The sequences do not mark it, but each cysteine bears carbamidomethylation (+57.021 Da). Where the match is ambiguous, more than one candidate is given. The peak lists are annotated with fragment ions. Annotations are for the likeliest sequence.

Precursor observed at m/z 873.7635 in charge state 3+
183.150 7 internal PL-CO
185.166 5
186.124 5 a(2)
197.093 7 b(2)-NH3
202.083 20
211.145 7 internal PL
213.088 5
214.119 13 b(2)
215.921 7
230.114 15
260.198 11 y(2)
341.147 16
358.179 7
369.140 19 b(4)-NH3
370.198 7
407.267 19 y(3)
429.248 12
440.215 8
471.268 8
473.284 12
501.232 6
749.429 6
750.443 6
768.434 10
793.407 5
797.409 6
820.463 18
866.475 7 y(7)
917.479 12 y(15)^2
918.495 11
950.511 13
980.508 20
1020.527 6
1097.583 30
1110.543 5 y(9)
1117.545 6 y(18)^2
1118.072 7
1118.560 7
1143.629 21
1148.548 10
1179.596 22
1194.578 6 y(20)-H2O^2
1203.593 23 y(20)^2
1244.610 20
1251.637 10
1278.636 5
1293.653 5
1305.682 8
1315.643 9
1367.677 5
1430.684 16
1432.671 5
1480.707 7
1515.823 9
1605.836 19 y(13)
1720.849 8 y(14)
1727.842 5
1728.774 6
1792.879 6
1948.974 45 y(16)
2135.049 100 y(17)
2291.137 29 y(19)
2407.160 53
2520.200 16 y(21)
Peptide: VNN[Deamidated]GVWDLDRPLEEDCSLVFLK
Assignment confidence: strong
Runners-up: none in contention
Calculated mass: 2618.2687 Da | Mass error: +0.0 ppm | Intensity explained: 42% | Backbone bonds with an ion: 13 of 21 | Species: Danio rerio | Residues the ladder does not order: R10-E13, E14-D15, C16-V19, L21-K22

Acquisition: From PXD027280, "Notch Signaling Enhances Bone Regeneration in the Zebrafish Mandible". Species: Danio rerio. Recorded for this sample: material: regenerating mandible tissue. Digested with trypsin. The spectra were recorded on Q Exactive HF. Fragment peaks have been charge-reduced to 1+ wherever their charge could be determined.